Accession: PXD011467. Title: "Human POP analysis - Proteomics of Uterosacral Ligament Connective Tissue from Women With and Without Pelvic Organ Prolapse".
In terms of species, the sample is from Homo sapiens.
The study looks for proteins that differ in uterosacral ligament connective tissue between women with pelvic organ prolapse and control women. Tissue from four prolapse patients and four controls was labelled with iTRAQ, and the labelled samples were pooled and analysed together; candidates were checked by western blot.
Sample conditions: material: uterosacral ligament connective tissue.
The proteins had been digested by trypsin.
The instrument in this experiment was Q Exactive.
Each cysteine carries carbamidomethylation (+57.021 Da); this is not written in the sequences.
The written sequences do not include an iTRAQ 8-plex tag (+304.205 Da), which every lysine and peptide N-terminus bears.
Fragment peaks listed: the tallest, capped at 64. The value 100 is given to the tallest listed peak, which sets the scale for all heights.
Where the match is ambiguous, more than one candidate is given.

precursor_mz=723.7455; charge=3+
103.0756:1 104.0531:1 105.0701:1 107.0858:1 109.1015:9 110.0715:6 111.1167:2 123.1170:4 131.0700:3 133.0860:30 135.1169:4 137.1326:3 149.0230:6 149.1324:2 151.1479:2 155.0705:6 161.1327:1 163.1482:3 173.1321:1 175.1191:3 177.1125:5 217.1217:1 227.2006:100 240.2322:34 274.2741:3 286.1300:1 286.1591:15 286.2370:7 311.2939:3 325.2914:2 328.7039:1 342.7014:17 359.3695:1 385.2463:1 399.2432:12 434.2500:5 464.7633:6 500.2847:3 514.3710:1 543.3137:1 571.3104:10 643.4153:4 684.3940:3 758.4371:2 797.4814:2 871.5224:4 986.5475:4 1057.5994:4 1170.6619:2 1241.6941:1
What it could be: {"EHLLMALADLDELLIR": "99%"}
Formula: C90[13C]7H165N24[15N]O28S
Share of listed intensity explained: 31%
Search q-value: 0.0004
Peak annotations: imm M at 104.0531, imm H at 110.0715, y1 at 175.1191, b2^2 at 286.1591, b3^2 at 342.7014, b4^2 at 399.2432, b1 at 434.2500, b5^2 at 464.7633, b6^2 at 500.2847, y4 at 514.3710, a2 at 543.3137, b2 at 571.3104, y5 at 643.4153, b3 at 684.3940, y6 at 758.4371, b4 at 797.4814, y7 at 871.5224, y8 at 986.5475, y9 at 1057.5994, y10 at 1170.6619, y11 at 1241.6941